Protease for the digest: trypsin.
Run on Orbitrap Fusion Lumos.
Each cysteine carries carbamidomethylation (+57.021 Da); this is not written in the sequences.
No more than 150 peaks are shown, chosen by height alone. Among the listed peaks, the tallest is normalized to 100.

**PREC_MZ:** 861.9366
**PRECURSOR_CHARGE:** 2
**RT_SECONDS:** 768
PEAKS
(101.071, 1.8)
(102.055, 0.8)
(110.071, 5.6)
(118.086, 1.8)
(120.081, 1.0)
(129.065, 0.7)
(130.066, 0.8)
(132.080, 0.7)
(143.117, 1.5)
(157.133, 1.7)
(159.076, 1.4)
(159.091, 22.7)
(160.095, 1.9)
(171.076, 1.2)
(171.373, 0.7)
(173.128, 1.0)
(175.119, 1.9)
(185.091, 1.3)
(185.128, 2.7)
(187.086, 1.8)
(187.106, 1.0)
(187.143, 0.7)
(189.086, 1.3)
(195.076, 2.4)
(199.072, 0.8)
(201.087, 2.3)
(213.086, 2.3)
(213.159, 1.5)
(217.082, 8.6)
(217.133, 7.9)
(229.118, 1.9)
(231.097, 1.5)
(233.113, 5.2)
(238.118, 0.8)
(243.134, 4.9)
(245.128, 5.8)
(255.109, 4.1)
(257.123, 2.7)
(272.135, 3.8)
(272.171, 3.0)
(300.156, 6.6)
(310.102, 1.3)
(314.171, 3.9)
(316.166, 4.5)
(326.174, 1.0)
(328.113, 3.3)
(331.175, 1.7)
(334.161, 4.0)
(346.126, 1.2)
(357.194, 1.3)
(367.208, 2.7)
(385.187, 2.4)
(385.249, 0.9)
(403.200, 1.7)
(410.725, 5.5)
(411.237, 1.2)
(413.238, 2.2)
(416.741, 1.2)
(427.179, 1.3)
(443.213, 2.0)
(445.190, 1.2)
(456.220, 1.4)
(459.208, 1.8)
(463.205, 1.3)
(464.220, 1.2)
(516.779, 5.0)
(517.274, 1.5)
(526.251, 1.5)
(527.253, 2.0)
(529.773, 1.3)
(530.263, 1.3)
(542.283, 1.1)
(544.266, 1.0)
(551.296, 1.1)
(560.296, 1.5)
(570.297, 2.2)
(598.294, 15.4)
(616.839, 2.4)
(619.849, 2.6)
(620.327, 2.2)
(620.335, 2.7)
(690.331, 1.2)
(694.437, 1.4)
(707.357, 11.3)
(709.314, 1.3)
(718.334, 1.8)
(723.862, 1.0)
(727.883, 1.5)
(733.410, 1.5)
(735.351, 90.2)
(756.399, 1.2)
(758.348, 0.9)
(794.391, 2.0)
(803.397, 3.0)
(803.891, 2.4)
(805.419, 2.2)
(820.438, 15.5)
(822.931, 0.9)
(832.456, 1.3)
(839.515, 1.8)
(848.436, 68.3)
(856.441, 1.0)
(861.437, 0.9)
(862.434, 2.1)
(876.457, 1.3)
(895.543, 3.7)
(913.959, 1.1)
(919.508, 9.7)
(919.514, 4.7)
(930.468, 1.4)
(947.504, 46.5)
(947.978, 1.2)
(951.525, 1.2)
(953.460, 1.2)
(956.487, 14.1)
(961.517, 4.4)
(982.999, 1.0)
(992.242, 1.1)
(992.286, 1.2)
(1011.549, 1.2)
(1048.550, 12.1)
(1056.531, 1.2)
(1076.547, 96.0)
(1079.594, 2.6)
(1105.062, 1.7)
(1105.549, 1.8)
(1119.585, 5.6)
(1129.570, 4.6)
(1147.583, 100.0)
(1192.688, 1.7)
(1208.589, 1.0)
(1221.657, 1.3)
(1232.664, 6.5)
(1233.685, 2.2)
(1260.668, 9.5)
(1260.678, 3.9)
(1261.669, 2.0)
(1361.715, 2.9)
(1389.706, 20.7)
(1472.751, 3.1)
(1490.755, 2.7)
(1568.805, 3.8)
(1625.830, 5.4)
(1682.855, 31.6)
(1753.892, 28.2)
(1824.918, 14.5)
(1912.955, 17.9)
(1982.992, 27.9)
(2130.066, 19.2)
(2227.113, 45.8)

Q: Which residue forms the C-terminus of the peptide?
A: V = valine.

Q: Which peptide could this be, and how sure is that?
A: DRPSAAHIVEALETDV
Confidence: secure

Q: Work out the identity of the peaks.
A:
  102.055 immonium E
  110.071 immonium H
  118.086 y1
  157.133 int(AL-28)
  159.076 int(SA)
  185.091 int(PS)
  185.128 int(AL)
  189.086 int(TD-28)
  199.072 int(TD-18)
  201.087 int(EA)
  213.086 int(ET-18)
  213.159 int(IV)
  217.082 int(TD)
  229.118 int(VE)
  231.097 int(ET)
  233.113 y2
  243.134 int(LE)
  255.109 b2-17
  272.135 b2
  300.156 int(VEA)
  314.171 int(EAL)
  328.113 int(ETD-18)
  334.161 y3
  346.126 int(ETD)
  413.238 int(IVEA)
  443.213 int(EALE)
  445.190 y4-18
  456.220 b4
  459.208 int(LETD)
  463.205 y4
  527.253 b5
  529.773 b10-18^2
  530.263 b10-17^2
  570.297 a6
  598.294 b6
  707.357 a7
  735.351 b7
  794.391 b15-18^2
  803.397 b15^2
  820.438 a8
  848.436 b8
  919.508 a9
  947.504 b9
  1048.550 a10
  1076.547 b10
  1119.585 a11
  1129.570 b11-18
  1147.583 b11
  1232.664 a12
  1260.668 b12
  1261.669 b12 13C
  1361.715 a13
  1389.706 b13
  1472.751 b14-18
  1490.755 b14

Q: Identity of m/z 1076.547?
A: The annotation at m/z 1076.547 is b10, which stands for the first 10 residues (DRPSAAHIVE), charge 1+.

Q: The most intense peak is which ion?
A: The annotation at m/z 1147.583 is b11, which stands for the first 11 residues (DRPSAAHIVEA), charge 1+.

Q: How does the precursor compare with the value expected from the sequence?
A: By calculation the m/z is 861.9365, which means an error of +0.1 ppm.

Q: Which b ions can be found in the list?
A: b2, b4, b5, b6, b7, b8, b9, b10, b11, b12, b13, b14 and b15.